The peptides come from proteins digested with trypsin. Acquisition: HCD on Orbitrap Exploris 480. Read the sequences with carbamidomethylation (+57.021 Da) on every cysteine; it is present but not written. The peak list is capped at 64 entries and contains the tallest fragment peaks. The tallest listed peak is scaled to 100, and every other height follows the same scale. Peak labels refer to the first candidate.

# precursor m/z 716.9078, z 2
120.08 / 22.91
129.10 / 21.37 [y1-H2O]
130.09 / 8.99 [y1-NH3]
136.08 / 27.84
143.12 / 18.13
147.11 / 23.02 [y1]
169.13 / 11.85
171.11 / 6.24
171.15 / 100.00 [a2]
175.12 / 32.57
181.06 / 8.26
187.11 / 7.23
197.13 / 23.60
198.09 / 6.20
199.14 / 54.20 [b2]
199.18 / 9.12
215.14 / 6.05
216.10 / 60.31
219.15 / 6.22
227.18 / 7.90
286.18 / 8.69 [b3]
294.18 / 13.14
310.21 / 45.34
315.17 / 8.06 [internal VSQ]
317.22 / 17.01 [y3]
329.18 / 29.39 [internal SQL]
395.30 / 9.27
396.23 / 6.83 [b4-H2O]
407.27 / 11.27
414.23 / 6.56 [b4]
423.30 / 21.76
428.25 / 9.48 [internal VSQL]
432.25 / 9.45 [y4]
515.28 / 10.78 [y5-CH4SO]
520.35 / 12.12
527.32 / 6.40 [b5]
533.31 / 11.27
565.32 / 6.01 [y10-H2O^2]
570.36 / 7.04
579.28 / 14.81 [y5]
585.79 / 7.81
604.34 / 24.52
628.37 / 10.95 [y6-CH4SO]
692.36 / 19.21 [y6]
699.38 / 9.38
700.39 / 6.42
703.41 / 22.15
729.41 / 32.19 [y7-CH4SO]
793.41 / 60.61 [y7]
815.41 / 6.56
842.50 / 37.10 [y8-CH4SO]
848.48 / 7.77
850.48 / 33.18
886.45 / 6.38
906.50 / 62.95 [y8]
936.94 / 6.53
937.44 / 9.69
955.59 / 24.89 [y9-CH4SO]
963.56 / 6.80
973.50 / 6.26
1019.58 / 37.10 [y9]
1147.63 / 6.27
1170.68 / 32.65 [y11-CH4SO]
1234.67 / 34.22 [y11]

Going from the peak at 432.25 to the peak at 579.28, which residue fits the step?
The separation is 147.03, consistent with methionine (M) with oxidation at residue mass 147.04.

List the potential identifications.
{"VVSQLLTLM[Oxidation]DGIK": "very strong"}

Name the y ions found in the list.
y1, y3, y4, y5, y6, y7, y8, y9 and y11.

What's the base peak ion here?
The peak at m/z 171.15 is assigned to a2, which represents the first 2 residues (VV), charge 1+, minus CO.

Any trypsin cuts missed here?
No, none.